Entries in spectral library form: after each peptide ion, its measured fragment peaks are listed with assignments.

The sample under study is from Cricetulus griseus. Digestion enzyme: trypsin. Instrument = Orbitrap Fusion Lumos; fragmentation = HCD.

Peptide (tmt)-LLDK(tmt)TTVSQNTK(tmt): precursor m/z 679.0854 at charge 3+
173.150	83	?
178.261	192	?
188.160	71	?
230.170	999	intact tag
248.181	298	?
315.260	164	a1
343.255	240	b1
376.277	274	y1
456.339	95	b2
477.324	172	y2
501.343	74	?
515.340	108	b5 2+
543.851	76	?
551.866	85	?
565.864	207	b6 2+
571.366	377	b3
591.367	177	y3
601.400	107	?
615.398	115	b7 2+
658.914	63	b8 2+
664.408	65	?
673.412	102	prec-NH3 3+
719.425	95	y4
732.944	231	y9 2+
779.965	75	b10 2+
790.457	62	y10 2+
806.458	361	y5
846.999	97	y11 2+
903.541	81	?
905.527	86	y6
930.553	62	?
931.050	85	?
932.554	133	?
939.060	106	?
939.561	330	?
941.065	487	?
1006.574	96	y7
1107.622	85	y8
1720.988	75	?
1727.001	105	?
P(correct): 0.99

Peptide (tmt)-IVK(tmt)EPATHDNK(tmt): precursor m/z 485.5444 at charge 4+
173.150	62	?
175.119	74	?
178.263	170	?
230.170	999	intact tag
248.181	216	?
301.244	157	?
321.213	88	?
329.239	214	?
343.255	71	b1
352.253	64	?
371.707	101	y4 2+
376.276	321	y1
400.294	116	b3 2+
447.313	65	?
450.818	105	?
463.297	68	?
464.815	368	b4 2+
473.328	175	?
490.319	261	y2
513.342	99	b5 2+
534.863	215	?
544.366	97	?
548.861	292	b6 2+
577.371	62	?
585.387	152	?
590.378	221	b7-H2O 2+
599.385	152	b7 2+
605.346	334	y3
612.353	80	?
641.419	412	?
648.896	90	?
649.394	94	?
650.399	183	?
742.405	61	y4
811.485	76	?
812.344	88	?
812.563	60	?
813.485	106	?
815.492	177	?
815.569	67	?
P(correct): 0.99

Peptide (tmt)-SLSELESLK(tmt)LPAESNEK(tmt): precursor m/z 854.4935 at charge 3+
120.081	54	?
173.150	63	?
178.264	117	?
188.160	55	?
230.170	999	intact tag
248.181	179	?
289.208	54	a1
313.244	53	?
317.203	195	b1
376.277	271	y1
402.292	62	a2
430.286	110	b2
505.319	87	y2
517.320	85	b3
618.366	58	a4
619.363	82	y3
646.362	256	b4
706.394	170	y4
709.438	158	?
723.436	506	b9 2+
759.446	130	b5
765.980	98	?
779.977	171	b10 2+
835.437	103	y5
888.489	204	b6
906.475	82	y6
957.510	65	b7-H2O
975.520	165	b7
1003.527	766	y7
1070.595	77	b8-H2O
1088.605	97	b8
1105.631	106	?
1116.611	203	y8
1202.675	104	?
1288.739	60	?
1290.745	62	?
1291.746	71	?
1403.828	55	?
1404.829	56	?
1445.864	65	b9
P(correct): 0.99